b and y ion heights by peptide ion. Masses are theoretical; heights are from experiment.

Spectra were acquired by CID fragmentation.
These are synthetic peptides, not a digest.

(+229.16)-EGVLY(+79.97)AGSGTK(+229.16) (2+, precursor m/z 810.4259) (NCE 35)
-----
1. 359.213,50 b1
2. 375.221,2 y6²⁺
3. 376.276,36 y1
4. 416.234,44 b2
5. 477.323,16 y2
6. 515.303,100 b3
7. 534.345,36 y3
8. 602.812,1 y9²⁺
9. 621.377,24 y4
10. 628.387,66 b4
11. 678.398,61 y5
12. 749.435,61 y6
13. 871.416,55 b5
14. 942.453,40 b6
15. 992.465,35 y7
16. 999.475,22 b7
17. 1086.507,6 b8
18. 1105.549,60 y8
19. 1143.528,9 b9
20. 1204.618,12 y9
21. 1244.576,15 b10
22. 1261.639,45 y10
-----

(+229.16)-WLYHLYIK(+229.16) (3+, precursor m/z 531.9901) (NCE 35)
-----
1. 188.642,4 y1²⁺
2. 326.715,1 y3²⁺
3. 376.276,31 y1
4. 415.232,100 b4²⁺
5. 416.250,45 b1
6. 451.787,11 y5²⁺
7. 471.774,79 b5²⁺
8. 489.360,55 y2
9. 553.305,40 b6²⁺
10. 589.860,1 y7²⁺
11. 609.847,12 b7²⁺
12. 652.423,87 y3
13. 692.397,38 b3
14. 765.507,28 y4
15. 829.456,18 b4
16. 942.540,1 b5
-----

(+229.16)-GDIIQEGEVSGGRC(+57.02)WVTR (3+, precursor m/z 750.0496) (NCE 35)
-----
1. 276.167,2 y2
2. 287.192,4 b1
3. 375.235,3 y3
4. 402.219,49 b2
5. 439.227,8 y6²⁺
6. 496.248,4 y8²⁺
7. 515.303,36 b3
8. 539.764,5 y9²⁺
9. 561.314,8 y4
10. 589.298,66 y10²⁺
11. 628.387,49 b4
12. 653.820,4 y11²⁺
13. 682.330,90 y12²⁺
14. 721.345,17 y5
15. 756.445,26 b5
16. 764.402,9 b13²⁺
17. 810.881,10 y14²⁺
18. 844.417,14 b14²⁺
19. 867.423,17 y15²⁺
20. 877.446,5 y6
21. 885.488,38 b6
22. 923.965,100 y16²⁺
23. 934.468,1 y7
24. 937.457,24 b15²⁺
25. 942.509,12 b7
26. 981.479,9 y17²⁺
27. 986.991,30 b16²⁺
28. 991.489,3 y8
29. 1037.515,46 b17²⁺
30. 1071.552,39 b8
31. 1078.521,2 y9
32. 1170.620,7 b9
33. 1177.589,2 y10
34. 1257.652,1 b10
35. 1371.695,3 b12
-----

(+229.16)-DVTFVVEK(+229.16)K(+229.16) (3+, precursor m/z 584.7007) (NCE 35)
-----
1. 345.197,47 b1
2. 367.270,86 y2²⁺
3. 376.276,43 y1
4. 431.792,41 y3²⁺
5. 444.266,24 b2
6. 481.326,56 y4²⁺
7. 530.860,30 y5²⁺
8. 545.313,18 b3
9. 604.394,35 y6²⁺
10. 654.918,78 y7²⁺
11. 688.913,68 b8²⁺
12. 692.382,37 b4
13. 704.452,100 y8²⁺
14. 733.534,23 y2
15. 791.450,63 b5
16. 862.576,23 y3
17. 890.518,20 b6
18. 961.645,14 y4
19. 1019.561,26 b7
20. 1060.713,6 y5
-----

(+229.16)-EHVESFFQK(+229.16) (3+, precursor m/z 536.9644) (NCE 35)
-----
1. 248.639,3 b2²⁺
2. 252.671,5 y2²⁺
3. 298.174,8 b3²⁺
4. 326.205,17 y3²⁺
5. 359.213,2 b1
6. 362.695,56 b4²⁺
7. 376.276,69 y1
8. 399.739,6 y4²⁺
9. 406.211,61 b5²⁺
10. 443.255,5 y5²⁺
11. 479.745,38 b6²⁺
12. 496.272,22 b2
13. 504.334,100 y2
14. 507.777,5 y6²⁺
15. 553.279,45 b7²⁺
16. 557.311,2 y7²⁺
17. 595.340,13 b3
18. 617.309,53 b8²⁺
19. 625.840,1 y8²⁺
20. 651.403,63 y3
21. 724.383,15 b4
22. 798.471,8 y4
23. 811.415,9 b5
24. 885.503,10 y5
25. 958.483,11 b6
26. 1014.546,1 y6
27. 1105.552,3 b7
-----

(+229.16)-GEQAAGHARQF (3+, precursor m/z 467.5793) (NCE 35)
-----
1. 166.086,5 y1
2. 287.192,4 b1
3. 294.145,4 y2
4. 329.675,100 y5²⁺
5. 358.185,62 y6²⁺
6. 393.704,48 y7²⁺
7. 416.234,23 b2
8. 429.222,23 y8²⁺
9. 440.727,52 b7²⁺
10. 450.246,56 y3
11. 476.246,9 b8²⁺
12. 493.252,5 y9²⁺
13. 521.283,90 y4
14. 544.293,70 b3
15. 554.296,33 b9²⁺
16. 615.330,85 b4
17. 618.326,27 b10²⁺
18. 658.342,43 y5
19. 686.367,43 b5
20. 715.363,82 y6
21. 743.389,63 b6
22. 786.401,23 y7
23. 857.438,4 y8
-----

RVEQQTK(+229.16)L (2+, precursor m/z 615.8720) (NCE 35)
-----
1. 256.177,3 b2
2. 257.143,1 b4²⁺
3. 359.737,2 y4²⁺
4. 385.219,14 b3
5. 423.766,5 y5²⁺
6. 489.360,13 y2
7. 513.278,3 b4
8. 537.821,100 y7²⁺
9. 550.325,47 b7²⁺
10. 590.407,14 y3
11. 641.337,4 b5
12. 718.466,3 y4
13. 742.384,5 b6
14. 846.525,25 y5
15. 975.567,5 y6
16. 1074.636,28 y7
-----

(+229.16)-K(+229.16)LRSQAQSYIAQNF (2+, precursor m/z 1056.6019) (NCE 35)
-----
1. 408.188,1 y3
2. 587.428,9 b1
3. 635.903,9 b7²⁺
4. 679.419,17 b8²⁺
5. 700.512,4 b2
6. 760.951,61 b9²⁺
7. 817.493,70 b10²⁺
8. 853.012,54 b11²⁺
9. 856.613,4 b3
10. 917.041,91 b12²⁺
11. 943.645,5 b4
12. 970.463,3 y8
13. 974.062,100 b13²⁺
14. 1041.500,3 y9
15. 1071.704,3 b5
16. 1142.741,7 b6
17. 1270.800,7 b7
18. 1357.832,3 b8
19. 1412.692,3 y12
20. 1520.895,7 b9
21. 1525.776,4 y13
22. 1633.979,9 b10
23. 1705.016,6 b11
24. 1833.075,1 b12
-----

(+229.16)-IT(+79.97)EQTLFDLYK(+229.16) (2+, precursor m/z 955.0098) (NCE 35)
-----
1. 343.254,7 b1
2. 376.276,44 y1
3. 457.763,2 y5²⁺
4. 514.305,2 y6²⁺
5. 524.268,4 b2
6. 539.339,23 y2
7. 564.829,2 y7²⁺
8. 628.858,4 y8²⁺
9. 652.423,100 y3
10. 653.311,30 b3
11. 693.379,8 y9²⁺
12. 767.450,56 y4
13. 781.369,19 b4
14. 783.886,7 y10²⁺
15. 882.417,16 b5
16. 914.518,53 y5
17. 995.501,15 b6
18. 1027.603,21 y6
19. 1128.650,22 y7
20. 1142.570,12 b7
21. 1256.709,8 y8
22. 1257.597,55 b8
23. 1370.681,9 b9
24. 1385.751,5 y9
25. 1533.744,16 b10
26. 1566.765,2 y10
-----

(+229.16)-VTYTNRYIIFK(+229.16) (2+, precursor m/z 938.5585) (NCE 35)
-----
1. 329.239,29 b1
2. 376.276,97 y1
3. 430.286,17 b2
4. 482.774,11 b6²⁺
5. 523.344,100 y2
6. 534.842,4 y6²⁺
7. 564.306,8 b7²⁺
8. 591.863,8 y7²⁺
9. 593.350,28 b3
10. 620.848,21 b8²⁺
11. 636.428,89 y3
12. 642.387,5 y8²⁺
13. 677.390,29 b9²⁺
14. 694.397,35 b4
15. 723.919,24 y9²⁺
16. 749.512,29 y4
17. 750.924,44 b10²⁺
18. 774.443,37 y10²⁺
19. 808.440,17 b5
20. 912.576,65 y5
21. 964.541,31 b6
22. 1068.677,19 y6
23. 1127.605,16 b7
24. 1182.720,17 y7
25. 1240.689,39 b8
26. 1283.767,25 y8
27. 1353.773,69 b9
28. 1446.831,19 y9
29. 1500.841,87 b10
30. 1547.878,64 y10
-----

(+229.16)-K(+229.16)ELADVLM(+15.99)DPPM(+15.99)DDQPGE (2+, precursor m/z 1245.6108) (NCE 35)
-----
1. 587.428,2 b1
2. 716.471,2 b2
3. 745.420,7 b9²⁺
4. 829.555,2 b3
5. 900.592,3 b4
6. 904.335,2 y8
7. 973.504,5 b13²⁺
8. 1001.388,69 y9
9. 1015.619,17 b5
10. 1031.018,10 b14²⁺
11. 1095.047,13 b15²⁺
12. 1114.687,8 b6
13. 1116.415,4 y10
14. 1172.084,2 b17²⁺
15. 1227.771,6 b7
16. 1374.807,7 b8
17. 1376.534,1 y12
18. 1475.603,1 y13
19. 1489.834,100 b9
20. 1586.886,1 b10
-----